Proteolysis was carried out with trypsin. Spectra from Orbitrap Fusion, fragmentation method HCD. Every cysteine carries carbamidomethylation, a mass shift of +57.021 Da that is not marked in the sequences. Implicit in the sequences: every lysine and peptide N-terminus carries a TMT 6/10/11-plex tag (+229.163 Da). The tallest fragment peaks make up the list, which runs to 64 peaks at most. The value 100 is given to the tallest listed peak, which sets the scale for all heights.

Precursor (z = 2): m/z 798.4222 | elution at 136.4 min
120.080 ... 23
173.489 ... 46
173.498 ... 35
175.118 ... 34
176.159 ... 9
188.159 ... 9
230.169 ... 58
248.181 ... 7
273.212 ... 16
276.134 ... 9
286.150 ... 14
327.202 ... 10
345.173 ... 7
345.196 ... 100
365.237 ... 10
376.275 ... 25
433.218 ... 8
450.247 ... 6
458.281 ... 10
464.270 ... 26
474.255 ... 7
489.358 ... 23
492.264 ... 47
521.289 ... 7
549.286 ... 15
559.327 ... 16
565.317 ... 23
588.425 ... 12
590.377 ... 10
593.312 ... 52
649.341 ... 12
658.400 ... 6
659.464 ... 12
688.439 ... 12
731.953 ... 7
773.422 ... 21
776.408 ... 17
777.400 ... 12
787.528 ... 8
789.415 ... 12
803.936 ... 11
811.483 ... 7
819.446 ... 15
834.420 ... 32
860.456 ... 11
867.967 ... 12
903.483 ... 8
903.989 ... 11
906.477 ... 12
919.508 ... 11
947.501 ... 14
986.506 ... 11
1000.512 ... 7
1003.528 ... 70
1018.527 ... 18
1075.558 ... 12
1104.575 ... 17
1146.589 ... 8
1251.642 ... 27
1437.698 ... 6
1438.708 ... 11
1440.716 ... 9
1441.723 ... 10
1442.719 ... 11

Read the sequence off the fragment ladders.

The precursor at m/z 798.4222, charge 2+, has a neutral mass of 1594.830 Da.

y series, read from the C-terminus, starting from water plus a proton (19.018):
y1 175.118: +156.100 = R
y3 450.247: +275.129 = possibly F + Q
y(n) 649.341: +199.094 = possibly A + Q
y(n) 819.446: +170.105 = possibly A + V, or G + L/I
y(n) 906.477: +87.031 = S
y(n) 1003.528: +97.051 = P
y(n) 1104.575: +101.047 = T
y(n) 1251.642: +147.067 = F
Subtracting the last y ion from MH+: 344.20 = D with the terminal +229.16

The b-ion series, read from the N-terminus, with a start of 1.007 (one proton):
b1 345.196: +344.189 = D with the terminal +229.16
b2 492.264: +147.068 = F
b3 593.312: +101.048 = T
b5 777.400: +184.088 = possibly P + S
b6 834.420: +57.020 = G
b7 947.501: +113.081 = L/I
b(n) 1075.558: +128.057 = possibly Q, or A + G
b(n) 1146.589: +71.031 = A
Last b ion to whole peptide (MH+, less water): 431.24 = a stretch that the mass alone does not identify

From these steps alone: DFTPSGL{128.057}A{275.129}R. L stands for leucine or isoleucine, which have the same mass.

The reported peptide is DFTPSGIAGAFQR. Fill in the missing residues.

128.057 = AG (calculated 128.059)
275.129 = FQ (calculated 275.127)
The whole peptide comes to 1594.831 Da, against 1594.830 measured.

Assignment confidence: high
Peak assignments: b1 = 345.196, y10 = 1003.528, cleaved tag = 230.169, b3 = 593.312, b2 = 492.264, y1 = 175.118, b6 = 834.420, y12 = 1251.642, a2 = 464.270, immonium F = 120.080, a3 = 565.317, y11 = 1104.575, y8 = 819.446, b7 = 947.501, y2-NH3 = 286.150, y6 = 649.341, b9 = 1075.558, precursor-H2O 2+ = 789.415, b5 = 777.400, y9 = 906.477, a7 = 919.508, y10-NH3 = 986.506, int(FQ) = 276.134, b10 = 1146.589, y3-NH3 = 433.218, b2-H2O = 474.255, y3 = 450.247